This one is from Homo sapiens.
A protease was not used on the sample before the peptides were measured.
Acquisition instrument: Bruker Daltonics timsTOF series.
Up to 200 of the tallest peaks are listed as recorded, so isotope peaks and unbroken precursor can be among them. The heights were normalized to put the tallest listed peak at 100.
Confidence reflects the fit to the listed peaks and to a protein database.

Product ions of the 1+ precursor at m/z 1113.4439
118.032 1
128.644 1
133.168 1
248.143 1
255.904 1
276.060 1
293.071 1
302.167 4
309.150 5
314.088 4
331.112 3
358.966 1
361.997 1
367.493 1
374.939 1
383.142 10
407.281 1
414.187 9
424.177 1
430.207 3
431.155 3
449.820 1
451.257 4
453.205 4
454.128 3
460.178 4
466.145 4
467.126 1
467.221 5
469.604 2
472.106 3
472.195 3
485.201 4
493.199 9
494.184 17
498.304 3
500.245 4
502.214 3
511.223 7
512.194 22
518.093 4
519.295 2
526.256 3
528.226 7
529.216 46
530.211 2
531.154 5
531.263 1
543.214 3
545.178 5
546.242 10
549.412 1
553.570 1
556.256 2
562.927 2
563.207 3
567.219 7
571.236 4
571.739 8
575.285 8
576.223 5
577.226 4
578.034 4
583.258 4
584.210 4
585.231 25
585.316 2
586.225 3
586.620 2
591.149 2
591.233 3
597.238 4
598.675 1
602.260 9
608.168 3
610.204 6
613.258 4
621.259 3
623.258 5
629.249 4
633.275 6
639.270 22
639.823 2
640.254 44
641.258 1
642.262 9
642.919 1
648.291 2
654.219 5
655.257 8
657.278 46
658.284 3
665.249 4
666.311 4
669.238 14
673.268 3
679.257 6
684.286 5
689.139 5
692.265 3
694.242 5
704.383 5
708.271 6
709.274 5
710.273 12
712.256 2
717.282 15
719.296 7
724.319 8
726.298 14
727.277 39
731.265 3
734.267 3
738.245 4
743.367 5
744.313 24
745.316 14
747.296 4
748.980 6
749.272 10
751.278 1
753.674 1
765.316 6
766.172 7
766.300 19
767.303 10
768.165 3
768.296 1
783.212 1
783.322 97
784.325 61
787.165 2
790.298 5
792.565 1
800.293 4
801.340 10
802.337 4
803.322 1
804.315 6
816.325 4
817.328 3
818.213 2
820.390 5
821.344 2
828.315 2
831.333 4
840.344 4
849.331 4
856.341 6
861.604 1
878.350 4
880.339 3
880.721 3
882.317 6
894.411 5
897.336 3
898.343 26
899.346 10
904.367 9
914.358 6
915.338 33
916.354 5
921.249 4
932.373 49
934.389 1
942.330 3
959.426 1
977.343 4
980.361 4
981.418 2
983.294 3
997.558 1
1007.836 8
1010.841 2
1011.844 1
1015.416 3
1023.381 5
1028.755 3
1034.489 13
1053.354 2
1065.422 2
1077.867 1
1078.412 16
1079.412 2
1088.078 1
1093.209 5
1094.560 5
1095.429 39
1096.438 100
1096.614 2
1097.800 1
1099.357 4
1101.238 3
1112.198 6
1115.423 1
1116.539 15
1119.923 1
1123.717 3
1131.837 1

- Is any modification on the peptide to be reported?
  Negative.

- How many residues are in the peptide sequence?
  10 residues long.

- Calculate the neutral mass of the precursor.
  The calculation (m/z − 1.00728) × 1 returns 1112.437 Da.

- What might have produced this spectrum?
  QSDPTQSGMY
Confidence: 99%

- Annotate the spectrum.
  b3	331.112
b5-18	511.223
b5-17	512.194
b5	529.216
b5 isotope	530.211
y5-18	567.219
y5	585.231
y5 isotope	586.225
int(PTQSGM)	602.260
b6-18	639.270
b6-17	640.254
b6-17 isotope	641.258
b6	657.278
b6 isotope	658.284
y6-17	669.238
b7-18	726.298
b7-17	727.277
b7	744.313
b7 isotope	745.316
y7-18	765.316
y7-17	766.300
y7-17 isotope	767.303
y7-17 2nd isotope	768.296
y7	783.322
y7 isotope	784.325
b8	801.340
b8 isotope	802.337
y8-18	880.339
y8	898.343
y8 isotope	899.346
a9	904.367
b9-18	914.358
b9-17	915.338
b9-17 isotope	916.354
b9	932.373
parent-18	1095.429
parent-17	1096.438

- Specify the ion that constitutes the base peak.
  mz=1096.438; ion=parent-17; description=the whole peptide after loss of ammonia

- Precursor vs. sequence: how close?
  -7.0 ppm, based on a calculated m/z of 1113.4517.

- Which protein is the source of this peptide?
  HMG box-containing protein 1 (HBP1, O60381), residues 66 to 75.

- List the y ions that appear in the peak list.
  y5, y7 and y8.